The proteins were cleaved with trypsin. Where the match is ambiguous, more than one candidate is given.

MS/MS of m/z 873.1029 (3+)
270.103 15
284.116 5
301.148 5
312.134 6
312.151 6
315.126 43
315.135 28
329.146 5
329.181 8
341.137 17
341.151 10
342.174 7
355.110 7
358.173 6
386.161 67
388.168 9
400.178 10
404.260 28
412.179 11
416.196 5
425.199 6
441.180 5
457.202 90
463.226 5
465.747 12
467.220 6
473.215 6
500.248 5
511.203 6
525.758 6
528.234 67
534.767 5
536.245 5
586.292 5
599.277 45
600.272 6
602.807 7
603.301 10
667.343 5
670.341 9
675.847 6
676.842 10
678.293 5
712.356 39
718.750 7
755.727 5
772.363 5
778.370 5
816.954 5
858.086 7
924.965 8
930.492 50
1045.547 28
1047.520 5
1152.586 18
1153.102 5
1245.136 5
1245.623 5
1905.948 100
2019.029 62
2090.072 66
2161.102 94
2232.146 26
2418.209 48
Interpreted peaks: y3 +TRK = 404.260, y9 = 930.492, y9++ = 465.747, y12++ +FC[Carbamidomethyl]I = 675.847, y17++ = 924.965, y18 +G = 1905.948, y19 +I = 2019.029, y20 +A = 2090.072, y20++ = 1045.547, y21 +A = 2161.102, y22 +A = 2232.146, y24 +DA = 2418.209, y25++ +A = 1245.136, b3 +[Carbamidomethyl]-AAD = 315.126, b4 +A = 386.161, b5 +A = 457.202, b6 +A = 528.234, b7 +A = 599.277, b8 +I = 712.356, y12-NH3++ = 667.343, a4 = 358.173, a6 = 500.248, internal-ADAA = 329.146
Candidate: [Carbamidomethyl]-AADAAAAIGEGLQAFC[Carbamidomethyl]IPGSVADTRK
How sure: tentative